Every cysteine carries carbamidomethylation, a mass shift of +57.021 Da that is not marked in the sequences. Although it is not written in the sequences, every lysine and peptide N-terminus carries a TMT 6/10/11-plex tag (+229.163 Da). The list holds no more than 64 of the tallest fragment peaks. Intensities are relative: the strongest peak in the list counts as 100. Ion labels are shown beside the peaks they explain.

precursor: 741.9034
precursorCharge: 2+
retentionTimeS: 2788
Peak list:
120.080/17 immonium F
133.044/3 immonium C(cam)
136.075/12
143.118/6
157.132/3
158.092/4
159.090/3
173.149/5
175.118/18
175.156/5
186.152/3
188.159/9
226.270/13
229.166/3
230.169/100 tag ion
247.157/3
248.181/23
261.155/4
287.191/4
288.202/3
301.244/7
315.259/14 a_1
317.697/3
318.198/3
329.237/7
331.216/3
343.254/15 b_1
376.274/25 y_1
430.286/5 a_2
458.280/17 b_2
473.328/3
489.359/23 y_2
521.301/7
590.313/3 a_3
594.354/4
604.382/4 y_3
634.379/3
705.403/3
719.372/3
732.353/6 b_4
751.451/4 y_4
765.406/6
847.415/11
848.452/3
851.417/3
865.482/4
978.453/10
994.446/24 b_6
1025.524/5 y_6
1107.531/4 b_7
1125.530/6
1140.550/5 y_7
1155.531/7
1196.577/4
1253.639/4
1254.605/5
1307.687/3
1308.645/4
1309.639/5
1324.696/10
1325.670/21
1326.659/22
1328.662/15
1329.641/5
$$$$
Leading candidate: LDCNFDIK (very high)
PTMs: only the fixed ones
Formula: C60[13C]8H109N13[15N]2O19S
Monoisotopic mass: 1481.7954 Da
Share of listed intensity explained: 46%
From protein: E3 ubiquitin-protein ligase RNF13 (RNF13, O43567)
Protein's organism: Homo sapiens
Residues the ladder does not order: C3-N4

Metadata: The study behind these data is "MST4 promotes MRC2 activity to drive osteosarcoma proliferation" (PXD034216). Source species: Homo sapiens. Sample details: strain: SaOS-2; material: osteosarcoma cells; tmt mix: MST4 overexpression and empty vector control, three replicates each. The digestion used trypsin. Spectra were acquired by HCD fragmentation; the instrument was Orbitrap Fusion.